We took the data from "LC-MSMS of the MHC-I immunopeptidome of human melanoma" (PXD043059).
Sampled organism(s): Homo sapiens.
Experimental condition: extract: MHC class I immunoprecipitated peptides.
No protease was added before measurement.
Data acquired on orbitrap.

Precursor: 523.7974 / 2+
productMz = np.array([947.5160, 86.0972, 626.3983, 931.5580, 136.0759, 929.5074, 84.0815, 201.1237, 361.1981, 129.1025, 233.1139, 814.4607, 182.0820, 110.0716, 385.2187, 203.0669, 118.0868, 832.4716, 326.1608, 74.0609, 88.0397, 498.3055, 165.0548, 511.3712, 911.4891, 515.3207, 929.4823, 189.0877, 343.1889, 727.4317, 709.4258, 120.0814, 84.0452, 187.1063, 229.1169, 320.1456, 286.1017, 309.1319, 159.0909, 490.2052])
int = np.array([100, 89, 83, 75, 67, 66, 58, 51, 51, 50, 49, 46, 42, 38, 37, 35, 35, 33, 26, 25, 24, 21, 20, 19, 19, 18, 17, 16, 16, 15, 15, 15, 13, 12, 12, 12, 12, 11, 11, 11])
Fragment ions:
m/z 118.0868: y1+
m/z 233.1139: y2+
m/z 320.1456: y3+
m/z 931.5580: y8+
m/z 229.1169: b2+
m/z 385.2187: b3+
m/z 498.3055: b4+
m/z 626.3983: b5+
m/z 929.5074: b8+
m/z 709.4258: b6-H2O+
m/z 911.4891: b8-H2O+
m/z 88.0397: a1+
m/z 201.1237: a2+
m/z 189.0877: internal-TS
m/z 203.0669: internal-SD
m/z 511.3712: internal-LRIK
m/z 74.0609: immonium T
m/z 84.0815: immonium K-NH3
m/z 86.0972: immonium L/I
Possible sequences:
- DLRIKTSDV (confidence 99%)
Formula: C44H79N13O16
Theoretical neutral mass: 1045.5768 Da
Bonds covered: 8 of 8
From protein: Probable ATP-dependent RNA helicase DDX6 (DDX6, P26196)
Protein positions: 82-90
Species: Homo sapiens
Order not shown by the fragments: none